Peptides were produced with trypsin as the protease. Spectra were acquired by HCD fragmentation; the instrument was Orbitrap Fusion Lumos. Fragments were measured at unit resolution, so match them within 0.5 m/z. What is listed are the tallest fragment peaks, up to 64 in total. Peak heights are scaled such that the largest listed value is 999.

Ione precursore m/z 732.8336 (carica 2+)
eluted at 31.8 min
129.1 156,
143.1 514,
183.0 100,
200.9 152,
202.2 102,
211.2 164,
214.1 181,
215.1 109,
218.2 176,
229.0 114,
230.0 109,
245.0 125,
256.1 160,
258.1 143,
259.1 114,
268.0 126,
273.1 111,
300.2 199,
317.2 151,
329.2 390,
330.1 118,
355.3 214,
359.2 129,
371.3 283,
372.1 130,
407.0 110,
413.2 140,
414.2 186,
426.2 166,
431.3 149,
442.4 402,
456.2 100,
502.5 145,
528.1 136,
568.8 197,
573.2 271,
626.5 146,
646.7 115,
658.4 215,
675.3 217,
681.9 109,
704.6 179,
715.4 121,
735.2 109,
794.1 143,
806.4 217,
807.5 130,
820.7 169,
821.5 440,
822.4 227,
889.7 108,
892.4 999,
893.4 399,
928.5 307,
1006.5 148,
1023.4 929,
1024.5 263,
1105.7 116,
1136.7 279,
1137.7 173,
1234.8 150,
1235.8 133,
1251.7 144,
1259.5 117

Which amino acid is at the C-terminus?
Residue: lysine (K).

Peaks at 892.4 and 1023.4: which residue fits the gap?
Difference 131.0, in line with methionine (M) (residue mass 131.0).

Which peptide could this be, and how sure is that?
AAADLMAYCEAHAK
ID confidence: 99%

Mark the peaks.
- 129.1: y1-H2O
- 143.1: b2
- 214.1: b3
- 218.2: y2
- 329.2: b4
- 355.3: y3
- 426.2: y4
- 442.4: b5
- 568.8: y10²⁺
- 573.2: b6
- 626.5: y11²⁺
- 658.4: y6
- 821.5: y7
- 822.4: y7 iso1
- 892.4: y8
- 893.4: y8 iso1
- 1023.4: y9
- 1024.5: y9 iso1
- 1136.7: y10
- 1137.7: y10 iso1
- 1251.7: y11

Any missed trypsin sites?
No, none.

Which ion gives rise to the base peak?
Peak at m/z 892.4, assigned y8: the last 8 residues (AYCEAHAK), charge 1+.